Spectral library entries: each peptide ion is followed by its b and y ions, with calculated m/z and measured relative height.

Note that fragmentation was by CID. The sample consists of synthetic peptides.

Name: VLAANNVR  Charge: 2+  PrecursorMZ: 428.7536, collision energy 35
175.119(2) = y1
213.160(40) = b2
251.640(1) = y4(2+)
274.187(1) = y2
284.197(9) = b3
287.159(1) = y5(2+)
322.677(8) = y6(2+)
355.234(5) = b4
379.219(9) = y7(2+)
388.230(3) = y3
469.277(1) = b5
502.273(12) = y4
573.310(16) = y5
583.320(1) = b6
644.347(100) = y6
682.388(1) = b7
757.432(2) = y7

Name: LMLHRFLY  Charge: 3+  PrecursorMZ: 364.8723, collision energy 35
182.081(36) = y1
245.132(13) = b2
248.141(4) = b4(2+)
295.165(8) = y2
299.671(1) = y4(2+)
326.192(4) = b5(2+)
358.216(1) = b3
368.200(5) = y5(2+)
399.726(35) = b6(2+)
424.742(100) = y6(2+)
442.234(26) = y3
456.268(96) = b7(2+)
495.275(1) = b4
598.335(6) = y4
651.376(1) = b5
735.394(3) = y5
798.444(4) = b6
848.478(1) = y6

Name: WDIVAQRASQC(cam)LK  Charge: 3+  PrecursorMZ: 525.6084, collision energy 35
147.113(1) = y1
260.197(1) = y2
302.114(26) = b2
318.163(1) = y5(2+)
415.198(13) = b3
420.228(1) = y3
431.732(4) = y7(2+)
435.235(1) = b7(2+)
470.754(4) = b8(2+)
495.761(13) = y8(2+)
514.266(29) = b4
514.270(29) = b9(2+)
531.280(29) = y9(2+)
548.286(2) = y4
578.299(1) = b10(2+)
580.814(72) = y10(2+)
585.303(3) = b5
635.318(3) = y5
637.356(100) = y11(2+)
658.314(2) = b11(2+)
694.869(81) = y12(2+)
706.355(2) = y6
713.362(1) = b6
714.856(2) = b12(2+)
862.456(1) = y7
940.500(1) = b8
990.515(1) = y8
1155.591(1) = b10

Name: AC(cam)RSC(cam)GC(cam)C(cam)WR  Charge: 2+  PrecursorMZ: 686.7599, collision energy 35
232.075(12) = b2
346.634(2) = b6(2+)
361.198(12) = y2
388.176(13) = b3
426.649(1) = b7(2+)
475.208(10) = b4
493.175(4) = y7(2+)
506.664(1) = b8(2+)
521.229(19) = y3
571.226(34) = y8(2+)
599.704(5) = b9(2+)
635.239(23) = b5
651.241(19) = y9(2+)
681.260(9) = y4
692.260(1) = b6
738.281(44) = y5
852.291(22) = b7
898.312(38) = y6
985.344(100) = y7
1012.322(39) = b8
1141.445(1) = y8
1198.401(33) = b9

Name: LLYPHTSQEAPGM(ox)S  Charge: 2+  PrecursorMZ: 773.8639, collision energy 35
227.175(1) = b2
253.085(2) = y2
310.107(1) = y3
390.239(2) = b3
406.719(1) = b7(2+)
407.159(47) = y4
478.197(9) = y5
487.292(1) = b4
530.722(1) = y10(2+)
570.788(1) = b10(2+)
579.248(4) = y11(2+)
607.239(2) = y6
619.314(1) = b11(2+)
624.350(1) = b5
647.825(1) = b12(2+)
660.780(17) = y12(2+)
717.322(1) = y13(2+)
721.343(30) = b13(2+)
725.398(1) = b6
735.298(1) = y7
812.430(1) = b7
822.330(1) = y8
923.378(1) = y9
940.489(4) = b8
1060.436(1) = y10
1069.531(13) = b9
1140.568(100) = b10
1157.489(13) = y11
1237.621(1) = b11
1294.643(1) = b12
1320.552(2) = y12
1433.637(1) = y13

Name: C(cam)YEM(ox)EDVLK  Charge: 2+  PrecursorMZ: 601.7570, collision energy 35
260.197(16) = y2
302.171(8) = y5(2+)
324.101(21) = b2
359.265(25) = y3
440.210(4) = y7(2+)
453.144(23) = b3
474.292(21) = y4
521.742(10) = y8(2+)
729.222(10) = b5
750.370(36) = y6
844.249(11) = b6
879.413(100) = y7
943.317(19) = b7
1042.476(2) = y8
1056.401(12) = b8

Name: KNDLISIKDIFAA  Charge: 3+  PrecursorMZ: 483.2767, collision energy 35
161.092(8) = y2
236.132(1) = b4(2+)
243.145(1) = b2
292.674(2) = b5(2+)
308.160(4) = y3
332.687(1) = y6(2+)
336.190(1) = b6(2+)
358.172(1) = b3
389.229(2) = y7(2+)
421.245(1) = y4
432.745(5) = y8(2+)
456.779(1) = b8(2+)
471.256(5) = b4
489.287(1) = y9(2+)
514.293(1) = b9(2+)
536.271(1) = y5
545.829(1) = y10(2+)
570.835(20) = b10(2+)
584.340(16) = b5
603.342(1) = y11(2+)
644.369(79) = b11(2+)
660.364(1) = y12(2+)
664.366(4) = y6
671.372(6) = b6
679.888(100) = b12(2+)
777.451(2) = y7
784.456(16) = b7
864.483(4) = y8
912.551(1) = b8
977.567(1) = y9
1027.578(1) = b9

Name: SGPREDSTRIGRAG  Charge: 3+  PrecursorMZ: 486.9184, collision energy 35
145.061(1) = b2
147.076(1) = y2
152.092(1) = y3(2+)
237.145(1) = y5(2+)
242.114(1) = b3
264.132(1) = b5(2+)
303.178(1) = y3
315.196(1) = y6(2+)
321.646(1) = b6(2+)
360.199(5) = y4
365.162(1) = b7(2+)
365.720(1) = y7(2+)
398.215(1) = b4
409.236(100) = y8(2+)
415.686(1) = b8(2+)
466.749(14) = y9(2+)
473.283(9) = y5
493.736(2) = b9(2+)
527.257(4) = b5
531.270(3) = y10(2+)
550.278(1) = b10(2+)
578.789(1) = b11(2+)
609.321(1) = y11(2+)
629.384(1) = y6
642.284(36) = b6
656.839(1) = b12(2+)
657.847(1) = y12(2+)
692.358(1) = b13(2+)
729.316(1) = b7
730.432(1) = y7
817.464(1) = y8
830.364(1) = b8
932.491(1) = y9
986.465(1) = b9
1061.533(1) = y10
1156.571(1) = b11

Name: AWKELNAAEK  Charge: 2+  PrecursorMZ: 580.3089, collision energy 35
258.124(25) = b2
276.155(3) = y2
323.182(1) = y6(2+)
347.193(5) = y3
386.219(6) = b3
407.216(1) = b7(2+)
418.230(7) = y4
451.751(100) = y8(2+)
515.261(21) = b4
532.273(17) = y5
544.790(19) = y9(2+)
628.345(9) = b5
645.357(45) = y6
742.388(4) = b6
774.399(100) = y7
813.425(4) = b7
884.462(8) = b8
902.494(68) = y8
1013.505(19) = b9
1088.573(1) = y9

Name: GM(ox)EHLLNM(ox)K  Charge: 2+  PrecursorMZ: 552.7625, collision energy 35
205.064(14) = b2
236.086(1) = b4(2+)
261.141(1) = y4(2+)
294.148(25) = y2
334.107(15) = b3
349.171(1) = b6(2+)
386.213(20) = y6(2+)
406.192(2) = b7(2+)
408.191(96) = y3
450.734(52) = y7(2+)
471.166(60) = b4
479.710(20) = b8(2+)
524.252(15) = y8(2+)
584.250(72) = b5
634.359(78) = y5
697.334(100) = b6
771.418(73) = y6
811.377(37) = b7
900.461(45) = y7
958.412(44) = b8

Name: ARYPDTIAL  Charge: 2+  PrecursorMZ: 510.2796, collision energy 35
203.139(14) = y2
228.146(1) = b2
316.223(1) = y3
352.672(1) = b6(2+)
391.209(1) = b3
409.214(14) = b7(2+)
417.271(1) = y4
444.732(100) = b8(2+)
488.262(1) = b4
532.298(1) = y5
603.289(2) = b5
629.350(1) = y6
704.336(3) = b6
792.414(2) = y7
817.420(34) = b7
888.457(16) = b8